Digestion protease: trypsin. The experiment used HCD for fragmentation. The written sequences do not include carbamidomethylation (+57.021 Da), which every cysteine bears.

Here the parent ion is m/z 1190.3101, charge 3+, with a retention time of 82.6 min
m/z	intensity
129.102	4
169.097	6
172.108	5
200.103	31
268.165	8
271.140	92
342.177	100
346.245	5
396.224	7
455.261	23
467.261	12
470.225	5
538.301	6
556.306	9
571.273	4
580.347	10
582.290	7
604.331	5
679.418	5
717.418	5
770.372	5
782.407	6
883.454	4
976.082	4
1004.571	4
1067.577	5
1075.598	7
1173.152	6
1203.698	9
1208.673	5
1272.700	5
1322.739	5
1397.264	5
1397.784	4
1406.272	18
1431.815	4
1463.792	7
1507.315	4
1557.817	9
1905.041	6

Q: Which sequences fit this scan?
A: [+43.0058]-GVAALTSDPAVQAIVLDTASDVLDKASSLIEEAKK (0.90)

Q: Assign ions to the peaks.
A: 129.102 = y(1)-18; 169.097 = int PA; 172.108 = a(2); 200.103 = b(2); 268.165 = int PAV; 271.140 = b(3); 342.177 = b(4); 346.245 = y(3); 396.224 = int PAVQ; 455.261 = b(5); 467.261 = int PAVQA; 538.301 = y(10)^2; 556.306 = b(6); 580.347 = int PAVQAI; 604.331 = y(5); 717.418 = y(6); 1004.571 = y(9); 1075.598 = y(10); 1173.152 = y(22)^2; 1203.698 = y(11); 1208.673 = y(23)^2; 1272.700 = y(24)^2; 1397.264 = y(27)-18^2; 1397.784 = y(27)-17^2; 1406.272 = y(27)^2; 1431.815 = y(13); 1463.792 = y(28)^2; 1507.315 = y(29)^2; 1557.817 = y(30)^2; 1905.041 = y(18)